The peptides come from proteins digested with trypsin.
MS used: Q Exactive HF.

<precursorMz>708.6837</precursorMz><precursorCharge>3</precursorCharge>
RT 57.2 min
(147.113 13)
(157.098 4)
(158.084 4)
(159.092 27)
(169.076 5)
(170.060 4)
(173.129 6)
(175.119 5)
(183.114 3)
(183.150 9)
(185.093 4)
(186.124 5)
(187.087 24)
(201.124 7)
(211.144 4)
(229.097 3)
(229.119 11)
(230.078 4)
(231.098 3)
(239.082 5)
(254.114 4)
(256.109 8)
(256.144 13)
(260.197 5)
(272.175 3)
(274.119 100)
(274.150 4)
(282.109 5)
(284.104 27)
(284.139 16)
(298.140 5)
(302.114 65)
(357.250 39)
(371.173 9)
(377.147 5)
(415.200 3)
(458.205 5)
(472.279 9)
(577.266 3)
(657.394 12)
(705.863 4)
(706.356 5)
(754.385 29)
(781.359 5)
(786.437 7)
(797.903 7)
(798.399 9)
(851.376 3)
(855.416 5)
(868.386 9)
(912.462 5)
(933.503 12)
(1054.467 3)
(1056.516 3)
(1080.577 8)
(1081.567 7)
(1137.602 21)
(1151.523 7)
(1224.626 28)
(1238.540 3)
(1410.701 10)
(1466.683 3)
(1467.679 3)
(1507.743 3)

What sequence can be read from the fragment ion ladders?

A neutral mass of 2123.029 Da follows from the precursor at m/z 708.6837 with charge 3+.

y ladder as read from the C-terminus, with water plus a proton (19.018) as the base:
y1 147.113: +128.095 = K
y2 260.197: +113.084 = L/I
y3 357.250: +97.053 = P
y4 472.279: +115.029 = D
y6 657.394: +185.115 = a gap consistent with G + K
y7 786.437: +129.043 = E
y8 933.503: +147.066 = F
y9 1080.577: +147.074 = F
y10 1137.602: +57.025 = G
y11 1224.626: +87.024 = S
y12 1410.701: +186.075 = W
End of the y ladder to MH+: 713.34 = a gap (residues unknown)

b ions, from the N-terminus, starting at a proton (1.007):
b2 302.114: +301.107 = a gap consistent with D + W
b3 415.200: +113.086 = L/I

Given the precursor mass, the b ion at 415.200 and the y ion at 1410.701 break bonds that are 299.14 apart: a gap (residues unknown)

Partial sequence: <gap 301.107>L<gap 299.14>WSGFFE<gap 185.115>DPLK. Each L may be isoleucine.

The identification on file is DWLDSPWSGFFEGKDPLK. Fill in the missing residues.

- DW: calculated 301.106, observed 301.107
- DSP: calculated 299.112, observed 299.14
- GK: calculated 185.116, observed 185.115
Peptide mass: 2123.000 Da (calculated).

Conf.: confident, 98%
Identified fragments: 147.11 = y1, 157.10 = int(SP-CO), 159.09 = W immonium, 183.15 = int(PL-CO), 185.09 = int(SP), 186.12 = int(GK), 201.12 = int(LD-CO), 211.14 = int(PL), 229.12 = int(LD), 256.14 = int(PW-CO), 260.20 = y2, 274.12 = a2, 284.10 = b2-H2O, 284.14 = int(PW), 302.11 = b2, 357.25 = y3, 371.17 = int(SPW), 415.20 = b3, 458.21 = int(SPWS), 472.28 = y4, 657.39 = y6, 705.86 = y12^2+, 754.39 = y13^2+, 786.44 = y7, 797.90 = y14^2+, 798.40 = y14^2+ M+1, 855.42 = y15^2+, 933.50 = y8, 1080.58 = y9, 1137.60 = y10, 1224.63 = y11, 1410.70 = y12